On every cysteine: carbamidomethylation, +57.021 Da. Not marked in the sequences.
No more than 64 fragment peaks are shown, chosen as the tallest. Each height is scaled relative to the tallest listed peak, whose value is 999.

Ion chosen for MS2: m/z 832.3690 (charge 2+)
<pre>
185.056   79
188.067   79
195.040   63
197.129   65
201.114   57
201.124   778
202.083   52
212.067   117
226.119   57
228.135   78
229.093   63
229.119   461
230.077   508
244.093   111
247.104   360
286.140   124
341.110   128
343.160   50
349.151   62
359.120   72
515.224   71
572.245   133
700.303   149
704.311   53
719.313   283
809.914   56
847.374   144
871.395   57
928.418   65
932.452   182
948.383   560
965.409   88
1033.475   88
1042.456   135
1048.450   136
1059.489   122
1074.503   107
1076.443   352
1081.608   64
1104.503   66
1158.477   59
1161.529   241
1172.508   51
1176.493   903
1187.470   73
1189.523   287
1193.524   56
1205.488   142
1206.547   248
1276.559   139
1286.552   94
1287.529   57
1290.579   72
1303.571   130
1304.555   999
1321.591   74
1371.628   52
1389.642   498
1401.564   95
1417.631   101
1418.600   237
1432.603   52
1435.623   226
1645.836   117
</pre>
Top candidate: VEGGDFGNREDQINN
Est. probability: 99%
Error: +0.0 ppm
Intensity explained: 62%
Cleavages seen: 8 of 14
Source protein: Large ribosomal subunit protein uL30 (rpl-7, O01802)
Position in protein: 224-238
Measured neutral mass: 1662.723 Da
Specificity: one end was not made by the enzyme
Order not fixed by the main ion series: V1-E2, G7-D11
Ion assignments:
1304.555,b12
1176.493,b11
201.124,a2
230.077,y2-NH3
1389.642,a13
229.119,b2
247.104,y2
1189.523,y10-NH3
1206.547,y10
1418.600,y13-NH3
1435.623,y13
1276.559,a12
1042.456,y9-NH3
1303.571,y11-H2O
286.140,b3
1059.489,y9
244.093,internal-DQ
1417.631,b13
1286.552,b12-H2O
228.135,internal-IN
1321.591,y11
359.120,internal-EGGD
515.224,internal-NRED
229.093,y2-H2O
1158.477,b11-H2O
871.395,y7-NH3
1287.529,b12-NH3
343.160,b4

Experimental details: The sample was prepared from Caenorhabditis elegans. Experimental condition: strain: syp-4::ha(ie29); gfp::cosa-1(meIs8); genotype: HA-tagged SYP-4, GFP-tagged COSA-1; material: meiotic nuclei from germline; time: young adult (48 hours after L1); medium: peptone-enriched nematode growth medium with E. coli OP50; treatment: bait: anti-HA antibody (SYP-4::HA); extract: anti-HA immunoprecipitation, in-gel digestion. The protease here was chymotrypsin.